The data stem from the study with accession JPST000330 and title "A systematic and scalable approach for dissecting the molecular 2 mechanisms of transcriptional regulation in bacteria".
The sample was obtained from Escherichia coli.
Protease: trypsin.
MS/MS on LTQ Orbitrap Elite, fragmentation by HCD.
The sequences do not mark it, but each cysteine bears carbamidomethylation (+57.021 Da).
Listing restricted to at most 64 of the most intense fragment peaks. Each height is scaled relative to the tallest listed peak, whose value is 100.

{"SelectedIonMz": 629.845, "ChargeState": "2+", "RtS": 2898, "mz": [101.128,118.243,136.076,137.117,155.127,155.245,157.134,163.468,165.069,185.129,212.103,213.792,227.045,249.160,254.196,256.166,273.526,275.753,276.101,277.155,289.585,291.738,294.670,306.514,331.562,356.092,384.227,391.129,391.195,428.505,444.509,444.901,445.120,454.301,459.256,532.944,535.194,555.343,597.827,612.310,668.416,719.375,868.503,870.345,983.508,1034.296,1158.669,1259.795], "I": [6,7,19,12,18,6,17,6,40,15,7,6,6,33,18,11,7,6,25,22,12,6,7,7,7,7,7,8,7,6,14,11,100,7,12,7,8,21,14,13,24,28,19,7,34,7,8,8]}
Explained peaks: b2 at 276.10, y1 at 155.13, y2 at 254.20, y1-18 at 137.12, b3 at 391.13, b2-64 at 212.10
Assignment: M[+15.9949]QDSILTTVVK[+8.0142]
ID confidence: 0.90
Modifications: oxidation on M1 and a heavy SILAC label on K11; Chemical formula: C47[13C]6H95N11[15N]2O19S; Calculated mass: 1257.6730 Da; Bonds covered: 4 of 10; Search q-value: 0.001; Source protein: Thioredoxin/glutathione peroxidase BtuE (btuE, P06610); Species: Escherichia coli; Precursor neutral mass: 1257.675 Da